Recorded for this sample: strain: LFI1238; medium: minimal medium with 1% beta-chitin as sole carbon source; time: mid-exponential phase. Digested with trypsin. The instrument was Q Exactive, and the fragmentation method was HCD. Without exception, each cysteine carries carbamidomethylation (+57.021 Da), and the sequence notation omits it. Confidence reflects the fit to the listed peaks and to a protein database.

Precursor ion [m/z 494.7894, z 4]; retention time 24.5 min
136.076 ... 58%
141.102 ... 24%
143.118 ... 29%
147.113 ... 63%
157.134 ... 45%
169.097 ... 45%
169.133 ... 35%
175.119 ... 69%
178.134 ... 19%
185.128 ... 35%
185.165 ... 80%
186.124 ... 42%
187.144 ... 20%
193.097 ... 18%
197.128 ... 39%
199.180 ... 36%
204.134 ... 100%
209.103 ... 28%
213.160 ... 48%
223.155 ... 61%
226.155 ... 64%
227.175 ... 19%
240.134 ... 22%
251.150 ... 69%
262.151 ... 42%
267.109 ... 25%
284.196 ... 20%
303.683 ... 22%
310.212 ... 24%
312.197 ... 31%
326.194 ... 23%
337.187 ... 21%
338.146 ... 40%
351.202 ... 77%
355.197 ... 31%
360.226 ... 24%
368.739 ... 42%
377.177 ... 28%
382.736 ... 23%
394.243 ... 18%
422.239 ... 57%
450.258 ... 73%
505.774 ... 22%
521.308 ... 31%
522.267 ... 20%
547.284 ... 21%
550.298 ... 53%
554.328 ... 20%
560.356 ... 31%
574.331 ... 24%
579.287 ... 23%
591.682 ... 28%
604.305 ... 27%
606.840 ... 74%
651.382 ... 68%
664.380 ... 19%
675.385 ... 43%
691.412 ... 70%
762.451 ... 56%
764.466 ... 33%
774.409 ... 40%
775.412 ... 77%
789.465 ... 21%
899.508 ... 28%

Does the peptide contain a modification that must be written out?
No.

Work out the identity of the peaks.
y1 +K at 147.113 | y2 +G at 204.134 | y3 +F at 351.202 | y4 +A at 422.239 | y5 +V at 521.308 | y7 +GI at 691.412 | y8 +A at 762.451 | y9 +H at 899.508 | y9++ at 450.258 | y11++ +AE at 550.298 | y12++ +L at 606.840 | b2 +KP at 226.155 | b6 at 651.382 | b6++ at 326.194 | b7 +I at 764.466 | b7++ at 382.736 | y2-H2O at 186.124 | y10-H2O++ at 505.774 | int. IVA at 284.196 | int. PKE-H2O at 337.187 | int. AEH at 338.146 | int. PKE at 355.197

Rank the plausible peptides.
1) KPKEPAILAEHAGIVAFGK (99%)

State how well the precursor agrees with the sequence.
Theory gives m/z 494.7886; the error is then +1.5 ppm.

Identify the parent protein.
DNA-directed RNA polymerase subunit beta' (rpoC, B6ENR2), residues 1149 to 1167.

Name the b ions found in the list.
b2, b6 and b7.

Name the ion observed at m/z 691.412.
m/z 691.412 is identified as y7, representing the last 7 residues (GIVAFGK), charge 1+.